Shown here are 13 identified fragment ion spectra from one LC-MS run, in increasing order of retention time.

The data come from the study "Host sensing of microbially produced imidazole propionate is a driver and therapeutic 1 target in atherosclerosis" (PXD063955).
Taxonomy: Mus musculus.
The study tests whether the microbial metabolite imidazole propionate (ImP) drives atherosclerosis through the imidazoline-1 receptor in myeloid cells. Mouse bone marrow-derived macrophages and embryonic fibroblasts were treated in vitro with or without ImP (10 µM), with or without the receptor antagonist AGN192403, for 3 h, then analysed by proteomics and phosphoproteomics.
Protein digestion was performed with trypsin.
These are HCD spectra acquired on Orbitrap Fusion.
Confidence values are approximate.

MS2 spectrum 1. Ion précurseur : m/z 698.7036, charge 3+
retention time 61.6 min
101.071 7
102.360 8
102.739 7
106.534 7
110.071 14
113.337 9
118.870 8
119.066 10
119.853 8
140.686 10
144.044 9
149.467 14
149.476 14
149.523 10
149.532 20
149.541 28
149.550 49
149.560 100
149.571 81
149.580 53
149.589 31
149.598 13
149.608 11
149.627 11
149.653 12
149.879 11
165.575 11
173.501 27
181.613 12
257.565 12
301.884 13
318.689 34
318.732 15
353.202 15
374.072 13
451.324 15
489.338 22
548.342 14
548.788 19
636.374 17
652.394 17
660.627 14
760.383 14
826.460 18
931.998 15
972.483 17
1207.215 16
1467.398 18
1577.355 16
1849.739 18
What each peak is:
ion	m/z
y1	451.324
y3	652.394
y5	826.460
b2	489.338
b3	636.374
y2-NH3	548.342
immonium Q	101.071
Proposed peptide: [TMTpro]-ALM[Oxidation]SSSQATASSSNK[TMTpro]
Probability: 0.90

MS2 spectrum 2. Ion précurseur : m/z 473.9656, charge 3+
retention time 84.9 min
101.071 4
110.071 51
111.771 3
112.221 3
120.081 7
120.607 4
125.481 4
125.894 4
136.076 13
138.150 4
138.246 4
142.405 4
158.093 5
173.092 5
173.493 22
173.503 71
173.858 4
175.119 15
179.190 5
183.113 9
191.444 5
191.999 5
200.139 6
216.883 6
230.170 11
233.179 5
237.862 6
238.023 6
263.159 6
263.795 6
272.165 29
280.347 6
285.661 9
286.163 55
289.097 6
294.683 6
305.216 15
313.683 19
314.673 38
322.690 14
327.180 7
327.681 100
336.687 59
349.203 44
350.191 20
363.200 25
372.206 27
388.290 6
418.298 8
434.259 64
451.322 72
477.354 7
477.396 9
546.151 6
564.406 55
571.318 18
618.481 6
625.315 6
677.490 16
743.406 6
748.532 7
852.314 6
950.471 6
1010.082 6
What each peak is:
ion	m/z
y1	451.322
y2	564.406
y3	677.490
y4	748.532
b1	434.259
b2	571.318
b2++	286.163
b3++	336.687
b4	743.406
b4++	372.206
b3-H2O++	327.681
b4-H2O++	363.200
TA internal	173.092
immonium H	110.071
intact tag	305.216
Proposed peptide: [TMTpro]-EHTALLK[TMTpro]
Probability: 0.99

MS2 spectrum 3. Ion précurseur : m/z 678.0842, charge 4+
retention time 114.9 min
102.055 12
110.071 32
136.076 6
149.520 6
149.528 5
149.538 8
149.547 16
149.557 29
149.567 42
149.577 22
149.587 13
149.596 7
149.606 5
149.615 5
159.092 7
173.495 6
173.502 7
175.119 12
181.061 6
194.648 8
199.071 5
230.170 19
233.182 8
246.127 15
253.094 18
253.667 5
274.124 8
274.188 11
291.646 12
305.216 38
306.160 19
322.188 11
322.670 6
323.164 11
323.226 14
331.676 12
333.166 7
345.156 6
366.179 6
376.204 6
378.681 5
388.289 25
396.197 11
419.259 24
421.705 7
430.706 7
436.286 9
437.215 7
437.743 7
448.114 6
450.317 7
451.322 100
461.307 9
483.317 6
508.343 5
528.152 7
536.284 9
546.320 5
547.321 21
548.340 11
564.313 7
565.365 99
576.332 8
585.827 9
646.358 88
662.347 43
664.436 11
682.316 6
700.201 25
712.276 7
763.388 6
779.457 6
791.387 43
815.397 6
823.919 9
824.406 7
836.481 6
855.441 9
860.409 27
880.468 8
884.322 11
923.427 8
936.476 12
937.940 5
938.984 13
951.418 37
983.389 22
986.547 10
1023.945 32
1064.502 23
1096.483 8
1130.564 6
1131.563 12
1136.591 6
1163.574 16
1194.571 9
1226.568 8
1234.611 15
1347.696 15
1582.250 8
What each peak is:
ion	m/z
y1	451.322
y2	565.365
y3	664.436
y4	779.457
y5	836.481
b1	419.259
b2	547.321
b3	662.347
b4	791.387
b5	951.418
b6	1064.502
b7	1163.574
b8	1234.611
b9	1347.696
y2-NH3	548.340
a5	923.427
ALH internal	322.188
LHD internal	366.179
ALHD internal	437.215
immonium E	102.055
immonium H	110.071
intact tag	305.216
Proposed peptide: [TMTpro]-NQDEC[Carbamidomethyl]IVALHDC[Carbamidomethyl]NGDVNK[TMTpro]
Probability: 0.99

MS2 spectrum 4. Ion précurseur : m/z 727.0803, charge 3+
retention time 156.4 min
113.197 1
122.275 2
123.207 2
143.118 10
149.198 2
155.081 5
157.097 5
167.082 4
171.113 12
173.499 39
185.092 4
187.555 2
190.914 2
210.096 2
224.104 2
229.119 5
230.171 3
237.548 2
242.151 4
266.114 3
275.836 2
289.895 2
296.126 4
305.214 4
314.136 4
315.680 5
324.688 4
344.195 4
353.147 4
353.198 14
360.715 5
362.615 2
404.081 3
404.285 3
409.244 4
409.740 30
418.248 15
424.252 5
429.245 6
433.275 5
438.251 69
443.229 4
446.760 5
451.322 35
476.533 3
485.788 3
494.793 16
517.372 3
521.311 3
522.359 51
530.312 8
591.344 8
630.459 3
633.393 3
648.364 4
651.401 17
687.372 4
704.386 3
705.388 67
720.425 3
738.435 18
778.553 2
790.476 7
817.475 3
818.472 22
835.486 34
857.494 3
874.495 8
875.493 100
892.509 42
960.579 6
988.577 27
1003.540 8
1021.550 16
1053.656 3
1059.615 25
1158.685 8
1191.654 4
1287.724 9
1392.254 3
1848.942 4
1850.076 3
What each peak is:
ion	m/z
y1	451.322
y2	522.359
y3	651.401
y4	738.435
y5	835.486
y5++	418.248
y6	892.509
y6++	446.760
y7	1021.550
y9	1191.654
b2	433.275
b4	591.344
b5	648.364
b6	705.388
b7	818.472
b8	875.493
b9	988.577
b10	1059.615
b11	1158.685
b12	1287.724
y3-H2O	633.393
y4-H2O	720.425
y4-H2O++	360.715
y5-H2O	817.475
y5-H2O++	409.244
y6-H2O	874.495
y7-H2O	1003.540
b6-H2O	687.372
a7	790.476
a9	960.579
GL-CO internal	143.118
GP internal	155.081
PS-CO internal	157.097
PS-H2O internal	167.082
GL internal	171.113
PS internal	185.092
VE internal	229.119
GLA internal	242.151
PSE-H2O internal	296.126
PSE internal	314.136
intact tag	305.214
Proposed peptide: [TMTpro]-GAGTGGLGLAVEGPSEAK[TMTpro]
Probability: 0.99

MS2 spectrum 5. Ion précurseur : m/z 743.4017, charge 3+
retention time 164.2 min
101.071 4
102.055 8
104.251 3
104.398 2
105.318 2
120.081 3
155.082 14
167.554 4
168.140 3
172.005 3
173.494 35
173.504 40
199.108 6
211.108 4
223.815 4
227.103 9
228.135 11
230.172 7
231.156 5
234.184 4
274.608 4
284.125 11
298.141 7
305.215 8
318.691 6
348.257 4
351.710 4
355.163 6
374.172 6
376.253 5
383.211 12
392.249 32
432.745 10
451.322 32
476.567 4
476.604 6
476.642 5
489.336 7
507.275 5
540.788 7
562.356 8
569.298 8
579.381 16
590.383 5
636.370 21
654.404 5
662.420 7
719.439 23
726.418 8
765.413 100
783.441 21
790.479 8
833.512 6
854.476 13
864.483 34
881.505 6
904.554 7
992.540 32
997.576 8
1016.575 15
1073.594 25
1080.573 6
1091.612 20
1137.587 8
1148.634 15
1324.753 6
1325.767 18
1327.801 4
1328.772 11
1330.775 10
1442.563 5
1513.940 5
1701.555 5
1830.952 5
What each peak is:
ion	m/z
y1	451.322
y2	579.381
y3	726.418
y4	783.441
y5	854.476
y7	1080.573
y7++	540.788
y8	1137.587
y8++	569.298
b1	392.249
b3	636.370
b4	765.413
b5	864.483
b6	992.540
b7	1091.612
b8	1148.634
y2-NH3	562.356
y3-CH4SO	662.420
y4-CH4SO	719.439
y5-CH4SO	790.479
y7-CH4SO	1016.575
b7-H2O	1073.594
GP internal	155.082
PE-CO internal	199.108
PE internal	227.103
VQ internal	228.135
GPE internal	284.125
PEA internal	298.141
GPEA internal	355.163
PFE internal	374.172
immonium Q	101.071
immonium E	102.055
immonium F	120.081
intact tag	305.215
Proposed peptide: [TMTpro]-SPFEVQVGPEAGM[Oxidation]QK[TMTpro]
Probability: 0.99

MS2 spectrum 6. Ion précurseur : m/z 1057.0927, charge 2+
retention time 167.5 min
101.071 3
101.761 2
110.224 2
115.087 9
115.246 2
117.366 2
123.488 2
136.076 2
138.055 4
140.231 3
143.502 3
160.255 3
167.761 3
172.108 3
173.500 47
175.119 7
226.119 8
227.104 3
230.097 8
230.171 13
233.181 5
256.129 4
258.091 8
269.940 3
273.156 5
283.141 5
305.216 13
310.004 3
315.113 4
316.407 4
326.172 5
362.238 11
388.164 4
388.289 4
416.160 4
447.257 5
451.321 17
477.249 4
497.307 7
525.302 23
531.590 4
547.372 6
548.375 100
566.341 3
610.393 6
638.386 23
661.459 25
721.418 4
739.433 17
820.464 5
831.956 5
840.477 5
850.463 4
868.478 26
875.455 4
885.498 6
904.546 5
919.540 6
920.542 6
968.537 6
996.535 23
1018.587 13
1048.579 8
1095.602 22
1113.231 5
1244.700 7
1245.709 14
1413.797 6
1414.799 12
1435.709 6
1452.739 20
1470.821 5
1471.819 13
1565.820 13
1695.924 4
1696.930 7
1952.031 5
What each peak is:
ion	m/z
y1	451.321
y2	548.375
y3	661.459
y5	904.546
y6	1018.587
y8	1245.709
b1	362.238
b2	525.302
b3	638.386
b4	739.433
b5	868.478
b6	996.535
b7	1095.602
b10	1452.739
b11	1565.820
b4-H2O	721.418
b5-H2O	850.463
b10-NH3	1435.709
a2	497.307
a3	610.393
a5	840.477
a6	968.537
precursor-NH3++	1048.579
DLP internal	326.172
immonium Q	101.071
immonium Y	136.076
intact tag	305.216
Proposed peptide: [TMTpro]-GYLTEQVNQDLPK[TMTpro]
Probability: 0.99

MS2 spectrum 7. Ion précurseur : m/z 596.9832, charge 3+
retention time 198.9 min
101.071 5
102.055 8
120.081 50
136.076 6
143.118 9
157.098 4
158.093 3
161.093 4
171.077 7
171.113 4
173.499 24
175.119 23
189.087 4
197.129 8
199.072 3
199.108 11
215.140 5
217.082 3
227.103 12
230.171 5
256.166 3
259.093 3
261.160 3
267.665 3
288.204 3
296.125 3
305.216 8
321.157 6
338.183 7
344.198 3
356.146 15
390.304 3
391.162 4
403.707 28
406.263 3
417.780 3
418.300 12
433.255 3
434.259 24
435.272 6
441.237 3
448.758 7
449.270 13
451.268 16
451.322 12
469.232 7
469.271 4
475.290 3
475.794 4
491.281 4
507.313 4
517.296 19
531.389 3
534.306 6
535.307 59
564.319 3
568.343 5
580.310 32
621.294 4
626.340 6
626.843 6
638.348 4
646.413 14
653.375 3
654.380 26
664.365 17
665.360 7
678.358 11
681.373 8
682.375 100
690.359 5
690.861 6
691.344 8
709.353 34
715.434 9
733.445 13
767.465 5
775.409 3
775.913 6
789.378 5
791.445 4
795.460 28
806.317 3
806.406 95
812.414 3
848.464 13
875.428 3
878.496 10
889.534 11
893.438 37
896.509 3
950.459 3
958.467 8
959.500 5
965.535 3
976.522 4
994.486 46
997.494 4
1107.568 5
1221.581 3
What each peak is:
ion	m/z
y1	175.119
y2	338.183
y3	451.268
y4	580.310
y5	709.353
y6	806.406
y6++	403.707
y7	893.438
y8	994.486
y9	1107.568
b1	434.259
b2	535.307
b3	682.375
b4	795.460
b5	896.509
y1-NH3	158.093
y2-NH3	321.157
y3-H2O	433.255
y5-H2O	691.344
y6-NH3	789.378
y7-H2O	875.428
b2-H2O	517.296
b3-H2O	664.365
b5-H2O	878.496
b6-H2O	965.535
a1	406.263
a2	507.313
a3	654.380
a4	767.465
TS-CO internal	161.093
TS-H2O internal	171.077
TS internal	189.087
LT-H2O internal	197.129
PE-CO internal	199.108
LT internal	215.140
PE internal	227.103
EE internal	259.093
FL internal	261.160
PEE internal	356.146
PEEL internal	469.232
immonium E	102.055
immonium F	120.081
immonium Y	136.076
intact tag	305.216
Proposed peptide: [TMTpro]-ETFLTSPEELYR
Probability: 0.99
Probably mixed in: [TMTpro]-GSFSEQGINEFLR (3+), giving y2 288.204, y3 435.272, b2 449.270, y4 564.319, y5 678.358, y6 791.445, b5 812.414, y7 848.464, y8 976.522, b7 997.494

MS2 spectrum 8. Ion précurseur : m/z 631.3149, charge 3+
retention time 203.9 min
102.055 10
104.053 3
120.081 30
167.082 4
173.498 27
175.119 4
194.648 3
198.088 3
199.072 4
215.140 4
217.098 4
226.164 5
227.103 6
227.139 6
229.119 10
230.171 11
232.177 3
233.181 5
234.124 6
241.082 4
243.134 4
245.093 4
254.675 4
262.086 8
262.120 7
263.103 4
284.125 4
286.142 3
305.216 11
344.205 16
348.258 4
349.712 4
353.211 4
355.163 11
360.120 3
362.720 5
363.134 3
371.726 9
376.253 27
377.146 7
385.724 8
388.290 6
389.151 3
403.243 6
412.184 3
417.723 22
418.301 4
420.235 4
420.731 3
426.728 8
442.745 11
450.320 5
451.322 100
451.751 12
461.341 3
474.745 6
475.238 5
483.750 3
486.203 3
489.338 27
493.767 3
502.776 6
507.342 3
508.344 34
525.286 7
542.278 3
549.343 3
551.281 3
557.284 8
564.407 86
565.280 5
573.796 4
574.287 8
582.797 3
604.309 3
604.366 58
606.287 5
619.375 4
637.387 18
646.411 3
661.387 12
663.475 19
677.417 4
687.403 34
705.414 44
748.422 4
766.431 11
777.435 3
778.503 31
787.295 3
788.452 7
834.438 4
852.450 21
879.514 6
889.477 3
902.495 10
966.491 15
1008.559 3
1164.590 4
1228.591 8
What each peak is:
ion	m/z
y1	451.322
y1++	226.164
y2	508.344
y2++	254.675
y3	637.387
y4	766.431
y5	879.514
y6	1008.559
b2	227.139
y3-H2O	619.375
y4-H2O	748.422
immonium E	102.055
immonium M	104.053
intact tag	305.216
Proposed peptide: [Acetyl]-ALDGPEQMELEEGK[TMTpro]
Probability: 0.99
Probably mixed in: [TMTpro]-ALDTM[Oxidation]NFDVIK[TMTpro] (3+), giving b2 489.338, y2 564.407, b3 604.366, y3 663.475, b4 705.414, y4 778.503, b5 852.450, b6 966.491, b8 1228.591

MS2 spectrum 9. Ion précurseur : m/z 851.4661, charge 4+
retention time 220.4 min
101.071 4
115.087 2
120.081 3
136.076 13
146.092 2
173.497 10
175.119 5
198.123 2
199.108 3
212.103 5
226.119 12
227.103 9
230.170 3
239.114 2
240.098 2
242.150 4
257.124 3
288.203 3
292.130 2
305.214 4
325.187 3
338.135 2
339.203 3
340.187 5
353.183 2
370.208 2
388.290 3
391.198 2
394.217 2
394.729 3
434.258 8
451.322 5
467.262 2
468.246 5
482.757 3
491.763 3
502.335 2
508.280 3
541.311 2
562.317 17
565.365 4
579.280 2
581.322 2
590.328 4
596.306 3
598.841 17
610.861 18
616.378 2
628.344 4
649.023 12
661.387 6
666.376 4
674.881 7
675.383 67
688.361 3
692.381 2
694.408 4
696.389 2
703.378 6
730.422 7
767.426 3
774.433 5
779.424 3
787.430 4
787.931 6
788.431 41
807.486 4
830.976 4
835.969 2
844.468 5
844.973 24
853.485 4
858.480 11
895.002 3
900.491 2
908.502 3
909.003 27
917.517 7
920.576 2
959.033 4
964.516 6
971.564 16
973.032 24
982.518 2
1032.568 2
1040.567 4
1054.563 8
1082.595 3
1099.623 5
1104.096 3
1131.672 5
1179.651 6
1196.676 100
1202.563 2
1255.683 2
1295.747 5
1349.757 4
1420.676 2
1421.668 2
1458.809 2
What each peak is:
ion	m/z
y1	175.119
y2	288.203
y4	502.335
y5	616.378
y6	730.422
y7	858.480
y8	971.564
y9	1099.623
y10	1196.676
y10++	598.841
y11	1295.747
y12	1458.809
b1	434.258
b2	562.317
b5++	610.861
b6	1349.757
b6++	675.383
b8++	788.431
b9++	844.973
b10++	909.003
b11++	973.032
b12++	1054.563
b13++	1104.096
y9-NH3	1082.595
y9-H2O++	541.311
y10-NH3	1179.651
y10-NH3++	590.328
b6-H2O++	666.376
b8-H2O++	779.424
b9-H2O++	835.969
b10-NH3++	900.491
b11-NH3++	964.516
QP-CO internal	198.123
PE-CO internal	199.108
QP internal	226.119
PE internal	227.103
LQ internal	242.150
QQ internal	257.124
QY internal	292.130
VPQ internal	325.187
PQL internal	339.203
PEL internal	340.187
LQQ internal	370.208
QYV internal	391.198
PQLQ internal	467.262
PELQ internal	468.246
PELQQ internal	596.306
immonium Q	101.071
immonium Y	136.076
intact tag	305.214
Proposed peptide: [TMTpro]-EQPEK[TMTpro]EPELQQYVPQLQNNTILR
Probability: 0.99

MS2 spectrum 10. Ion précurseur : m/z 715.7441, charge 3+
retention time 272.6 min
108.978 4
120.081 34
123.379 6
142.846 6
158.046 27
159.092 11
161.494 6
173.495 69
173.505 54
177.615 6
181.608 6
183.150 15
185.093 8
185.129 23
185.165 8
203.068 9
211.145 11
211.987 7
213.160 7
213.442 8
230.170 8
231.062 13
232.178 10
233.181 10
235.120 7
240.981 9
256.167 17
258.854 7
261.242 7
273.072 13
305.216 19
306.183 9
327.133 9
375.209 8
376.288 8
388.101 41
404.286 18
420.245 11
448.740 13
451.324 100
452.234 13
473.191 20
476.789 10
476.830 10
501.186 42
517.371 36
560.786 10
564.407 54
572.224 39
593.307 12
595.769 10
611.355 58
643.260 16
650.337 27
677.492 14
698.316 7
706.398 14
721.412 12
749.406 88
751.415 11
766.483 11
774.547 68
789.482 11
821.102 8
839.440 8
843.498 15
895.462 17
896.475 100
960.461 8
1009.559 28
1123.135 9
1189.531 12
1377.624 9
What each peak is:
ion	m/z
y1	451.324
y2	564.407
y3	677.492
y4	774.547
b1	420.245
b3	650.337
b4	749.406
b5	896.475
b6	1009.559
a4	721.412
immonium F	120.081
intact tag	305.216
Proposed peptide: [TMTpro]-DTEVFIC[Carbamidomethyl]TTPLLK[TMTpro]
Probability: 0.99

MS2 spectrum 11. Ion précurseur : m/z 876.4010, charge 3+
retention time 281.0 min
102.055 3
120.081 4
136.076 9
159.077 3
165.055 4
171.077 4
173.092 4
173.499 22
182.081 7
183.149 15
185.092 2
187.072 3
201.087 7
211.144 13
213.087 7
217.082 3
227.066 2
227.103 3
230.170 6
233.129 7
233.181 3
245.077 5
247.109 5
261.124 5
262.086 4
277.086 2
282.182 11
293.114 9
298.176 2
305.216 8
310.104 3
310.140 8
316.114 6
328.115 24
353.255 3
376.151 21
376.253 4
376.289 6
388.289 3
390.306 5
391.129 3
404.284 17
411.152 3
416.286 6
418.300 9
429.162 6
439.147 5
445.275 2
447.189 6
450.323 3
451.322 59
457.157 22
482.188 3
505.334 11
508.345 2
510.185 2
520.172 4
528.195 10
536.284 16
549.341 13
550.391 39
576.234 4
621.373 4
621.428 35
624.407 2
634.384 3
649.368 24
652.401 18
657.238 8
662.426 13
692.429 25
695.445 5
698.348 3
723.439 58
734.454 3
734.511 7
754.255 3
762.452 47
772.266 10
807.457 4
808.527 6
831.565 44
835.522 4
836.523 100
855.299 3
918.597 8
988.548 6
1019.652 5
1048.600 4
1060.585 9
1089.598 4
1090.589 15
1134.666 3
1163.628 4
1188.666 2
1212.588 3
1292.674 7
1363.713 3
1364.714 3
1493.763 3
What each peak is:
ion	m/z
y1	182.081
b1	376.253
b2	536.284
b3	649.368
b4	762.452
b6	988.548
b7	1089.598
b8	1188.666
y2-H2O	293.114
a3	621.373
a4	734.454
immonium E	102.055
immonium Y	136.076
intact tag	305.216
Proposed peptide: [TMTpro]-AC[Carbamidomethyl]LLPETVNM[Oxidation]EEYPYDAEY
Probability: 0.90
Probably mixed in: [TMTpro]-VTFALPDDEAEDTSPLAVK[TMTpro] (3+), giving y1 451.322, b2 505.334, y2 550.391, y3 621.428, b3 652.401, b4 723.439, y4 734.511, y5 831.565, b5 836.523, y6 918.597, y7 1019.652, b7 1048.600, y8 1134.666, b8 1163.628, b9 1292.674, b10 1363.713

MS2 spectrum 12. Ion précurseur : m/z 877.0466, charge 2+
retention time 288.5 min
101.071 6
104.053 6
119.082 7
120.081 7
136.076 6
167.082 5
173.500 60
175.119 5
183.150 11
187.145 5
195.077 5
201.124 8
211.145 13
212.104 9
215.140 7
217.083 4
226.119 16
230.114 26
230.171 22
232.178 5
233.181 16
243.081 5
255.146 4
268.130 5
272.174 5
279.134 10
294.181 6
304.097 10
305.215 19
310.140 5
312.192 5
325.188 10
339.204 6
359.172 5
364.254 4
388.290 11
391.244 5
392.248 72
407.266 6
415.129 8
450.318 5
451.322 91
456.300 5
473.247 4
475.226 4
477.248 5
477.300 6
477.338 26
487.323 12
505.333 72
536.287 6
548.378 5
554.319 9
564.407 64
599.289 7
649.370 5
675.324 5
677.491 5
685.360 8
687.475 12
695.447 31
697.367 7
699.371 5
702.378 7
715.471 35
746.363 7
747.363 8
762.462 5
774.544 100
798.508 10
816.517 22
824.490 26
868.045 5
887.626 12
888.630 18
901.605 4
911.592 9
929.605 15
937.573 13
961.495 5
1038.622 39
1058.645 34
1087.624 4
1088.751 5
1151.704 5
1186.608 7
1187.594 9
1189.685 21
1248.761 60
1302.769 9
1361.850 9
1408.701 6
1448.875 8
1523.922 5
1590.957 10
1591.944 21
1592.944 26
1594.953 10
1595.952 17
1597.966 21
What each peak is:
ion	m/z
y1	451.322
y2	564.407
y3	695.447
y4	824.490
y5	937.573
y6	1038.622
y7	1151.704
y8	1248.761
y9	1361.850
b1	392.248
b2	505.333
b4	715.471
b5	816.517
b6	929.605
b7	1058.645
b8	1189.685
b9	1302.769
b2-H2O	487.323
b5-H2O	798.508
b6-H2O	911.592
a1	364.254
a2	477.338
a4	687.475
a6	901.605
precursor-H2O++	868.045
LP-CO internal	183.150
IT-CO internal	187.145
LP internal	211.145
IT internal	215.140
PIT-H2O internal	294.181
PIT internal	312.192
TIEM internal	475.226
PITIE internal	554.319
PITIEM internal	685.360
immonium M	104.053
intact tag	305.215
Proposed peptide: [TMTpro]-SLPITIEMLK[TMTpro]
Probability: 0.99

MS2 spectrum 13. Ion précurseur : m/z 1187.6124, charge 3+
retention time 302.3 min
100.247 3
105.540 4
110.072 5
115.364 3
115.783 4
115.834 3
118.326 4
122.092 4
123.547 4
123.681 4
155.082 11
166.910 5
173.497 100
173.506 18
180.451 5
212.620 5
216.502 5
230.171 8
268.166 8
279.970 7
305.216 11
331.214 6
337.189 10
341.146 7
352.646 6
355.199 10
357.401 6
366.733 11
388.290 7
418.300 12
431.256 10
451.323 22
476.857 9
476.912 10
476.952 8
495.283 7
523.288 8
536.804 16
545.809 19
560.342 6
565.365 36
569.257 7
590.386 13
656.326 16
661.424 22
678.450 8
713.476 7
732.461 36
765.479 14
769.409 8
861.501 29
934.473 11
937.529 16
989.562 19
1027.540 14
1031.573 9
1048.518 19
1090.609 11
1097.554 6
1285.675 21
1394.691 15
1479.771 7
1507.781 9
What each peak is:
ion	m/z
y1	451.323
y2	565.365
y3	678.450
y4	765.479
y6	937.529
y9	1285.675
y17++	1027.540
b1	418.300
b3	590.386
b4	661.424
b5	732.461
b6	861.501
b7	989.562
b8	1090.609
b11	1394.691
b12	1507.781
y3-NH3++	331.214
GLP internal	268.166
SGLP internal	355.199
intact tag	305.216
Proposed peptide: [TMTpro]-LATAAEQTC[Carbamidomethyl]SGLPGLSSVDISNFGDSINK[TMTpro]
Probability: 0.90